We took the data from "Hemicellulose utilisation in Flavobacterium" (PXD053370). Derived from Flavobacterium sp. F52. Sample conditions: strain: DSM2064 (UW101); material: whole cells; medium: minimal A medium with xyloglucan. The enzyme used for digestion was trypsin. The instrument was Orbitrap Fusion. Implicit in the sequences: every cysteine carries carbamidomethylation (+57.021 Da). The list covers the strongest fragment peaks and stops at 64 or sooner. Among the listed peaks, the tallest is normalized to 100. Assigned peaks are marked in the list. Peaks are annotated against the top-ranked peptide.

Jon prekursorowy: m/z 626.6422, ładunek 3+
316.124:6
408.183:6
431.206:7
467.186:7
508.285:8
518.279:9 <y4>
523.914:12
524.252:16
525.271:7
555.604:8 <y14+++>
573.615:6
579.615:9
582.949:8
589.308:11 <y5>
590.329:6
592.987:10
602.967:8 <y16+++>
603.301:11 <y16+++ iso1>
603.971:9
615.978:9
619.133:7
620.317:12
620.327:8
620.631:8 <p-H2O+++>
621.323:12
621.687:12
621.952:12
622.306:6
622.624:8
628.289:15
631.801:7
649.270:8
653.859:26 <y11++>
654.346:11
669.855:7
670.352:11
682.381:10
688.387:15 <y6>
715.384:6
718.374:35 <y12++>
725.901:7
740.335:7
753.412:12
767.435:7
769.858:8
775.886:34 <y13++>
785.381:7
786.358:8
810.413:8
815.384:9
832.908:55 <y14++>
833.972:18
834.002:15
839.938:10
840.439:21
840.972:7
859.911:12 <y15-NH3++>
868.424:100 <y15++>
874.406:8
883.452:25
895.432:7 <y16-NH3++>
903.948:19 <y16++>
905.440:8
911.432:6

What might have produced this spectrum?
  AAANDESFREVVAEIEK (prob. 0.99)